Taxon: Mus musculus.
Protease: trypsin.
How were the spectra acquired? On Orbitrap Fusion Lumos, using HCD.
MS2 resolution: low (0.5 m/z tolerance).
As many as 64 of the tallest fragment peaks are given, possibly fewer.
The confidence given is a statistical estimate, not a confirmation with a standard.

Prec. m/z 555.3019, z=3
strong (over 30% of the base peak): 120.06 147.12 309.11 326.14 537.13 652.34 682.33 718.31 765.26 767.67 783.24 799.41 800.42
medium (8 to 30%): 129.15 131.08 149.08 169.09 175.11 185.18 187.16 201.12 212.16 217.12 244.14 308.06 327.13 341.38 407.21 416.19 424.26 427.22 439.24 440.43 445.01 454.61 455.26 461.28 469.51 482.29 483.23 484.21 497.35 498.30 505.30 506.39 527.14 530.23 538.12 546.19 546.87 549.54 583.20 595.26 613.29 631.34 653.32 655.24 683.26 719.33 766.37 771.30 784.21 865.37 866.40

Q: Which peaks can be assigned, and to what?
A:
mz,ion
175.11,y(1) +R
416.19,y(3) +LQ
530.23,y(4) +N
631.34,y(5) +T
718.31,y(6) +S
865.37,y(7) +F
482.29,b(4)
595.26,b(5) +L
652.34,b(6) +G
799.41,b(7) +F
613.29,y(5)-18
129.15,a(1)
549.54,p-18^3
120.06,immonium F
653.32,b(6) isotope
719.33,y(6) isotope
800.42,b(7) isotope

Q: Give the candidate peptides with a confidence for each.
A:
1. RPEVLGFFSTNLQR | high

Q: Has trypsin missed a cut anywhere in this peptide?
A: It has none.

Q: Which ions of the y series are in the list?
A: y1, y3, y4, y5, y6 and y7.